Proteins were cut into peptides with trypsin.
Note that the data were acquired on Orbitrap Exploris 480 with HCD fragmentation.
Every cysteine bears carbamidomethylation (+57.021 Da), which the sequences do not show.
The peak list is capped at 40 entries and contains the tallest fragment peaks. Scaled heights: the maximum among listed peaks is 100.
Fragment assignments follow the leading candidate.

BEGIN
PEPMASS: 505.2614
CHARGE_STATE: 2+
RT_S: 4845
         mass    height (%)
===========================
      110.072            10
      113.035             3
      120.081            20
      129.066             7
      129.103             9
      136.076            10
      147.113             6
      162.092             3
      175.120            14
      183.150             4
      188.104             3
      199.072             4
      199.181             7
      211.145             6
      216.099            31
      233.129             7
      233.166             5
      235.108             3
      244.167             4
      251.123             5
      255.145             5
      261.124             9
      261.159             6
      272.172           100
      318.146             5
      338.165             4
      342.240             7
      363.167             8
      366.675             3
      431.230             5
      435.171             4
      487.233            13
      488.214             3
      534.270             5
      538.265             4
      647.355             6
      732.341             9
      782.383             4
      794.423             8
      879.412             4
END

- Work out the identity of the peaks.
  y1 +R: 175.120
y2 +P: 272.172
y4 +FD: 534.270
y5 +I: 647.355
y6 +F: 794.423
b2 +TN: 216.099
b3 +F: 363.167
y2-NH3: 255.145
b2-NH3: 199.072
a2: 188.104
internal FI-CO: 233.166
internal FI: 261.159
immonium F: 120.081

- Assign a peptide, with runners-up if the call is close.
  TNFIFDPR
Assignment confidence: confident, 99%

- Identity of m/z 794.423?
  That's y6 at m/z 794.423, in other words the last 6 residues (FIFDPR), charge 1+.

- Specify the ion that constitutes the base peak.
  The annotation at m/z 272.172 is y2, which stands for the last 2 residues (PR), charge 1+.